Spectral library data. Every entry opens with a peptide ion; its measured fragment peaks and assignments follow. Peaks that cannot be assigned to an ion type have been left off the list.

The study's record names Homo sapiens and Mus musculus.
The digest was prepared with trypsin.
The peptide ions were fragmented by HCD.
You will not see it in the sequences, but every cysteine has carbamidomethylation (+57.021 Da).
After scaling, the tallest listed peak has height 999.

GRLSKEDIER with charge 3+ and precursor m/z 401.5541
Mz:112.086 rel_int:56 ion:immonium R-NH3
Mz:158.092 rel_int:35 ion:y1-NH3
Mz:175.119 rel_int:535 ion:y1
Mz:197.103 rel_int:199 ion:b2-NH3
Mz:198.124 rel_int:56 ion:SK-H2O internal
Mz:201.122 rel_int:100 ion:LS internal
Mz:209.127 rel_int:33 ion:y3 2+
Mz:214.130 rel_int:230 ion:b2
Mz:216.133 rel_int:86 ion:SK internal
Mz:227.066 rel_int:42 ion:ED-H2O internal
Mz:245.077 rel_int:40 ion:ED internal
Mz:262.667 rel_int:72 ion:b5-H2O 2+
Mz:271.673 rel_int:58 ion:b5 2+
Mz:286.151 rel_int:74 ion:y2-H2O
Mz:287.133 rel_int:99 ion:y2-NH3
Mz:299.219 rel_int:77 ion:a3
Mz:304.161 rel_int:460 ion:y2
Mz:310.186 rel_int:44 ion:b3-NH3
Mz:336.195 rel_int:486 ion:b6 2+
Mz:384.704 rel_int:66 ion:b7-H2O 2+
Mz:386.251 rel_int:219 ion:a4
Mz:393.708 rel_int:302 ion:b7 2+
Mz:395.207 rel_int:49 ion:y6 2+
Mz:395.551 rel_int:306 ion:precursor-H2O 3+
Mz:396.233 rel_int:145 ion:b4-H2O
Mz:414.246 rel_int:560 ion:b4
Mz:417.245 rel_int:681 ion:y3
Mz:438.725 rel_int:44 ion:y7 2+
Mz:450.250 rel_int:29 ion:b8 2+
Mz:495.267 rel_int:27 ion:y8 2+
Mz:515.249 rel_int:48 ion:y4-NH3
Mz:525.317 rel_int:30 ion:b5-NH3
Mz:532.271 rel_int:999 ion:y4
Mz:542.341 rel_int:483 ion:b5
Mz:643.298 rel_int:181 ion:y5-H2O
Mz:661.314 rel_int:601 ion:y5
Mz:768.400 rel_int:31 ion:b7-H2O
Mz:769.383 rel_int:32 ion:b7-NH3
Mz:786.405 rel_int:73 ion:b7
Mz:789.409 rel_int:29 ion:y6
Est. probability: 0.99